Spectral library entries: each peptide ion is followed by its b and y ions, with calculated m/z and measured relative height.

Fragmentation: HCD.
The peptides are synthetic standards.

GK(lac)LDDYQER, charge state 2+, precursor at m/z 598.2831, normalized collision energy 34
- 175.119 = 12 "y1"
- 258.145 = 52 "b2"
- 298.145 = 1 "y4²⁺"
- 304.162 = 5 "y2"
- 371.229 = 6 "b3"
- 432.220 = 5 "y3"
- 486.256 = 1 "b4"
- 569.772 = 1 "y8²⁺"
- 595.283 = 28 "y4"
- 710.310 = 27 "y5"
- 825.337 = 64 "y6"
- 938.421 = 100 "y7"

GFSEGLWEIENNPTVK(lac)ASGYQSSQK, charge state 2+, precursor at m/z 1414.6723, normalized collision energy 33
- 147.113 = 9 "y1"
- 205.097 = 6 "b2"
- 275.171 = 10 "y2"
- 292.129 = 10 "b3"
- 362.203 = 29 "y3"
- 421.172 = 10 "b4"
- 449.235 = 44 "y4"
- 478.193 = 4 "b5"
- 577.294 = 28 "y5"
- 591.277 = 16 "b6"
- 740.357 = 19 "y6"
- 777.357 = 17 "b7"
- 797.379 = 43 "y7"
- 884.411 = 83 "y8"
- 906.399 = 23 "b8"
- 937.452 = 6 "b16²⁺"
- 955.448 = 100 "y9"
- 1019.483 = 8 "b9"
- 1155.564 = 100 "y10"
- 1254.632 = 24 "y11"
- 1262.569 = 8 "b11"
- 1355.680 = 5 "y12"
- 1452.733 = 71 "y13"
- 1566.776 = 13 "y14"
- 1680.819 = 10 "y15"
- 1809.861 = 14 "y16"
- 1922.945 = 6 "y17"

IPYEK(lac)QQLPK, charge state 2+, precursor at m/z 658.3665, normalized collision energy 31
- 147.113 = 11 "y1"
- 211.144 = 15 "b2"
- 244.166 = 64 "y2"
- 357.250 = 8 "y3"
- 374.207 = 4 "b3"
- 416.216 = 3 "b6²⁺"
- 480.245 = 5 "b7²⁺"
- 485.308 = 6 "y4"
- 503.250 = 4 "b4"
- 553.298 = 10 "y8²⁺"
- 585.314 = 3 "b9²⁺"
- 601.824 = 100 "y9²⁺"
- 613.367 = 8 "y5"
- 703.366 = 2 "b5"
- 813.483 = 17 "y6"
- 831.425 = 3 "b6"
- 942.525 = 26 "y7"
- 959.483 = 21 "b7"
- 1072.567 = 4 "b8"
- 1105.589 = 32 "y8"
- 1202.642 = 12 "y9"

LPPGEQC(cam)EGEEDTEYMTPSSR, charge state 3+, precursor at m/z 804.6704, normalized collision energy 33
- 175.119 = 72 "y1"
- 446.236 = 100 "y4"
- 547.283 = 99 "y5"
- 678.324 = 50 "y6"
- 782.350 = 22 "b7"
- 841.387 = 99 "y7"
- 970.430 = 21 "y8"
- 1071.478 = 38 "y9"
- 1097.457 = 39 "b10"

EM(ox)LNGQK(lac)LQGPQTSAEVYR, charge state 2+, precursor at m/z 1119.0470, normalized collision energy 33
- 175.119 = 21 "y1"
- 277.085 = 14 "b2"
- 338.182 = 21 "y2"
- 390.169 = 7 "b3"
- 437.251 = 16 "y3"
- 566.293 = 6 "y4"
- 637.330 = 7 "y5"
- 724.362 = 22 "y6"
- 825.410 = 14 "y7"
- 1050.521 = 28 "y9"
- 1107.543 = 100 "y10"
- 1130.551 = 6 "b9"
- 1235.601 = 56 "y11"
- 1348.686 = 52 "y12"
- 1548.802 = 30 "y13"
- 1733.882 = 9 "y15"
- 1847.925 = 9 "y16"

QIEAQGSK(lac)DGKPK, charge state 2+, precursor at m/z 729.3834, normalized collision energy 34
- 147.113 = 26 "y1"
- 244.166 = 100 "y2"
- 429.282 = 40 "y4"
- 744.425 = 24 "y6"
- 888.479 = 72 "y8"
- 1016.537 = 25 "y9"
- 1087.574 = 27 "y10"
- 1216.617 = 53 "y11"

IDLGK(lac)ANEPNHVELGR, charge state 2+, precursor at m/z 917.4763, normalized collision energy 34
- 175.119 = 45 "y1"
- 229.118 = 23 "b2"
- 232.140 = 17 "y2"
- 345.224 = 21 "y3"
- 461.249 = 6 "y8²⁺"
- 474.267 = 28 "y4"
- 573.336 = 14 "y5"
- 599.340 = 7 "b5"
- 710.394 = 9 "y6"
- 718.368 = 9 "y12²⁺"
- 746.879 = 9 "y13²⁺"
- 824.437 = 6 "y7"
- 921.490 = 100 "y8"
- 1050.533 = 17 "y9"
- 1164.576 = 40 "y10"
- 1235.613 = 40 "y11"
- 1261.617 = 7 "b11"
- 1492.750 = 16 "y13"

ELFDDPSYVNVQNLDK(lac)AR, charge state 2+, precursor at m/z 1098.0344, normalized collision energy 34
- 175.119 = 29 "y1"
- 243.134 = 37 "b2"
- 246.156 = 10 "y2"
- 446.272 = 43 "y3"
- 505.229 = 6 "b4"
- 561.299 = 16 "y4"
- 620.256 = 5 "b5"
- 674.383 = 14 "y5"
- 788.410 = 37 "y13²⁺"
- 788.426 = 37 "y6"
- 916.485 = 46 "y7"
- 1015.553 = 29 "y8"
- 1129.596 = 100 "y9"
- 1228.664 = 64 "y10"
- 1391.728 = 21 "y11"
- 1478.760 = 19 "y12"
- 1575.812 = 64 "y13"
- 1690.839 = 9 "y14"
- 1805.866 = 6 "y15"

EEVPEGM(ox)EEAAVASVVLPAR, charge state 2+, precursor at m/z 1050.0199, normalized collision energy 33
- 175.119 = 28 "y1"
- 246.156 = 5 "y2"
- 259.092 = 43 "b2"
- 343.209 = 87 "y3"
- 456.293 = 44 "y4"
- 555.361 = 25 "y5"
- 654.430 = 16 "y6"
- 741.462 = 36 "y7"
- 812.499 = 100 "y8"
- 871.443 = 73 "y17²⁺"
- 911.567 = 57 "y9"
- 920.977 = 6 "y18²⁺"
- 982.604 = 60 "y10"
- 1053.641 = 65 "y11"
- 1182.684 = 50 "y12"
- 1311.727 = 45 "y13"
- 1515.784 = 25 "y15"
- 1644.826 = 7 "y16"
- 1741.879 = 23 "y17"